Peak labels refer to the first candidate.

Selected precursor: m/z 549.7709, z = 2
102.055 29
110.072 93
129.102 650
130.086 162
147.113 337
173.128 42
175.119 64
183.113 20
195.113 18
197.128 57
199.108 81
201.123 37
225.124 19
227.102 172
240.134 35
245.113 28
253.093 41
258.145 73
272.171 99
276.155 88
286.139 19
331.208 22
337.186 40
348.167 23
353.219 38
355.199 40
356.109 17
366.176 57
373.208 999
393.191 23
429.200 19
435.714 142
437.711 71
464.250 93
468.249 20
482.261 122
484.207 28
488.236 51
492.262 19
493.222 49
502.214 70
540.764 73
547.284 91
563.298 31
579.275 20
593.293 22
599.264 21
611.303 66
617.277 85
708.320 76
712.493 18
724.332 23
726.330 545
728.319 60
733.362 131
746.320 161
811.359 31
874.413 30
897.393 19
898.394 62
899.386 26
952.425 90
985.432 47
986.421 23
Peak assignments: 147.113 y1 | 276.155 y2 | 373.208 y3 | 488.236 y4 | 617.277 y5 | 746.320 y6 | 874.413 y7 | 437.711 y7++ | 225.124 b2 | 353.219 b3 | 482.261 b4 | 611.303 b5 | 726.330 b6 | 952.425 b8 | 129.102 y1-H2O | 130.086 y1-NH3 | 258.145 y2-H2O | 355.199 y3-H2O | 599.264 y5-H2O | 429.200 y7-NH3++ | 464.250 b4-H2O | 593.293 b5-H2O | 708.320 b6-H2O | 197.128 a2 | 540.764 parent-H2O++ | 199.108 internal PE-CO | 227.102 internal PE | 502.214 internal KEED | 102.055 imm E
Match: (-17.03)-QLKEEDPEK (99%)
Chemical formula: C47H75N11O19
Bonds covered: 7 of 8
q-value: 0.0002
Protein match: Ribosomal protein L5, putative (BN1205_011140, B9PV52)
Taxon: Toxoplasma gondii

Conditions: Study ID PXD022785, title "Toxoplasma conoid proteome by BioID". The sample was taken from Toxoplasma gondii RH. Recorded for this sample: strain: RH Δku80 TATi; material: tachyzoites; treatment: biotin; dose: 150 µM; time: 24 h; medium: ED1 medium in human foreskin fibroblasts; extract: streptavidin pulldown. The sample was digested using trypsin. Mass spectrometer: Q Exactive.